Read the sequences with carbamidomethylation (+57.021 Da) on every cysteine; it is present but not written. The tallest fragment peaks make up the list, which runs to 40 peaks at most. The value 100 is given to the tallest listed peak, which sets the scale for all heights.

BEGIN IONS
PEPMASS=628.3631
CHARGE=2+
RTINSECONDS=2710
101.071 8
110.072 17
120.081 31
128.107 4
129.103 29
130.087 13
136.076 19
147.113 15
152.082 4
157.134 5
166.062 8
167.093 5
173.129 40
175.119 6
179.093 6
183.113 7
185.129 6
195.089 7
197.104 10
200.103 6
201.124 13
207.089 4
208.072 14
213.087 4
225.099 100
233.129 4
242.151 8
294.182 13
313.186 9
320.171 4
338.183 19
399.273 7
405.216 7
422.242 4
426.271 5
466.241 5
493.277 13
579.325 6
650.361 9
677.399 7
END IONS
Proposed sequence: SHIQLAIAQFK
Estimated probability: 0.99
Modified residues: none
Elemental formula: C58H94N16O15
Stretches of unproven order: S1-H2
Peak annotations: 147.113 y1, 294.182 y2, 422.242 y3, 493.277 y4, 677.399 y6, 225.099 b2, 338.183 b3, 466.241 b4, 579.325 b5, 650.361 b6, 129.103 y1-H2O, 130.087 y1-NH3, 405.216 y3-NH3, 207.089 b2-H2O, 320.171 b3-H2O, 197.104 a2, 157.134 int. LA-CO, 185.129 int. LA, 200.103 int. AQ, 242.151 int. IQ, 313.186 int. QLA, 426.271 int. IQLA, 101.071 imm(Q), 110.072 imm(H), 120.081 imm(F)

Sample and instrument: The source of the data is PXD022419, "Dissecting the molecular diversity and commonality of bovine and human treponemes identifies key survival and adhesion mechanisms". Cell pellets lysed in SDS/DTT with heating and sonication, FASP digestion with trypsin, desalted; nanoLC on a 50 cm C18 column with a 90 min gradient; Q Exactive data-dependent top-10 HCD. Sample conditions: material: cell pellet. Digest: trypsin. Instrument used: Q Exactive.